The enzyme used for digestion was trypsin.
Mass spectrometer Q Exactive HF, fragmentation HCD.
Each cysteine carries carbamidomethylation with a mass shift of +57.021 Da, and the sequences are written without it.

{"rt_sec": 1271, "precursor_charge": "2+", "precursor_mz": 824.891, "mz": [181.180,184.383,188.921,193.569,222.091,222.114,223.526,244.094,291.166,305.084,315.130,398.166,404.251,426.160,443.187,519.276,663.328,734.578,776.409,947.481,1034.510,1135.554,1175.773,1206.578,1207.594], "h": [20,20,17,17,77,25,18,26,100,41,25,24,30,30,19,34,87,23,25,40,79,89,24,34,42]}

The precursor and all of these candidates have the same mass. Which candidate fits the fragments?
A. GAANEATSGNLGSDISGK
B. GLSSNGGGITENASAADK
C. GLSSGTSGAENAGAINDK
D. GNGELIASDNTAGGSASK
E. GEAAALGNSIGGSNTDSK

Answer: A
A count of matched b and y ions gives 10 for A, 0 for B, 0 for C, 0 for D and 0 for E.

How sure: 0.99
Ion assignments: 291.166 is y3; 404.251 is y4; 519.276 is y5; 663.328 is y7; 776.409 is y8; 947.481 is y10; 1034.510 is y11; 1135.554 is y12; 1206.578 is y13; 443.187 is b5; 426.160 is b5-NH3; 244.094 is int NE; 315.130 is int ANE